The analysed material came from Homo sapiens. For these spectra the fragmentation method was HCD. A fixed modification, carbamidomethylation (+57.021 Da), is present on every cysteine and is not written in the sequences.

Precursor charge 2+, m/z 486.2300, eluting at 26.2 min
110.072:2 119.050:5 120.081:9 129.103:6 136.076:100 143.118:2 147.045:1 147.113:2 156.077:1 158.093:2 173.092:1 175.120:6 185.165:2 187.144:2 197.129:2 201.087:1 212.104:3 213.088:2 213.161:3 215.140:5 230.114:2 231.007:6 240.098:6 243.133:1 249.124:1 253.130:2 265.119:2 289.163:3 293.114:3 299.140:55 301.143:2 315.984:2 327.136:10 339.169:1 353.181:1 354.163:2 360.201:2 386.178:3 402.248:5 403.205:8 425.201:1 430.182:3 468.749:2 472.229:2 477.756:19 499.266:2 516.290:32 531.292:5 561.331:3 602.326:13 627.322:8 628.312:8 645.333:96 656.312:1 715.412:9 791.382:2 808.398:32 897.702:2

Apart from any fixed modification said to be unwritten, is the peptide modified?
The answer is no.

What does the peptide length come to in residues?
7 residues long.

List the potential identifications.
YYELNNR
Reliability: strong

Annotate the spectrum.
immonium Y = 136.076, y1-NH3 = 158.093, y1 = 175.120, EL-CO internal = 215.140, EL internal = 243.133, YE-CO internal = 265.119, y2 = 289.163, YE internal = 293.114, a2 = 299.140, b2 = 327.136, y3-NH3 = 386.178, y3 = 403.205, y4-NH3 = 499.266, y4 = 516.290, y5-H2O = 627.322, y5-NH3 = 628.312, y5 = 645.333, y6 = 808.398